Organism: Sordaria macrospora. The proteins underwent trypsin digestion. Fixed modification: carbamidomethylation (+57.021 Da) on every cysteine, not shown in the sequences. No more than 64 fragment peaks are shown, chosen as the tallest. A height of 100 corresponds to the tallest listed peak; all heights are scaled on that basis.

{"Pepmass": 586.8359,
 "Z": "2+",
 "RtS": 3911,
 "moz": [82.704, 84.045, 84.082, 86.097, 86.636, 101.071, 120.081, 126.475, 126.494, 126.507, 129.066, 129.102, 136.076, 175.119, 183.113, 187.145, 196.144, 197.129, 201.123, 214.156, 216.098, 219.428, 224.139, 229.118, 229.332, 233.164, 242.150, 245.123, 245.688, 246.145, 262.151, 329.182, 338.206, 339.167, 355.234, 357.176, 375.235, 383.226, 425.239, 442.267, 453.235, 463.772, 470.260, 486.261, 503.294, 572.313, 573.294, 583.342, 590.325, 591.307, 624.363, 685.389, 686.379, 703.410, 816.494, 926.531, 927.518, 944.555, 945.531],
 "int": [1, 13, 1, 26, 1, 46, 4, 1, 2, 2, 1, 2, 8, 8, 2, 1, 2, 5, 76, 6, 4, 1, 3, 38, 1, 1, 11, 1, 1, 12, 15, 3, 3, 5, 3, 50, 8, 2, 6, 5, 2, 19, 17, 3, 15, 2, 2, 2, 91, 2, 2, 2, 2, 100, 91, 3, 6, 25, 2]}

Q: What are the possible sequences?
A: DLQLLSQISR
Probability: 99%

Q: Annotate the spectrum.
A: 175.12 y1 | 262.15 y2 | 375.24 y3 | 503.29 y4 | 590.33 y5 | 703.41 y6 | 816.49 y7 | 944.56 y8 | 229.12 b2 | 357.18 b3 | 470.26 b4 | 583.34 b5 | 245.12 y2-NH3 | 572.31 y5-H2O | 573.29 y5-NH3 | 686.38 y6-NH3 | 927.52 y8-NH3 | 463.77 y8-H2O(2+) | 339.17 b3-H2O | 453.24 b4-NH3 | 201.12 a2 | 329.18 a3 | 442.27 a4 | 214.16 int LQ-CO | 216.10 int SQ | 242.15 int LQ | 355.23 int LQL | 84.05 immonium Q-NH3 | 86.10 immonium L/I | 101.07 immonium Q

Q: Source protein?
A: Vacuolar protein 14 C-terminal Fig4-binding domain-containing protein (SMACR_08299, A0A8S8ZPG1), residues 550 to 559.

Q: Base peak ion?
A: You are looking at y6 at m/z 703.410, which corresponds to the last 6 residues (LSQISR), charge 1+.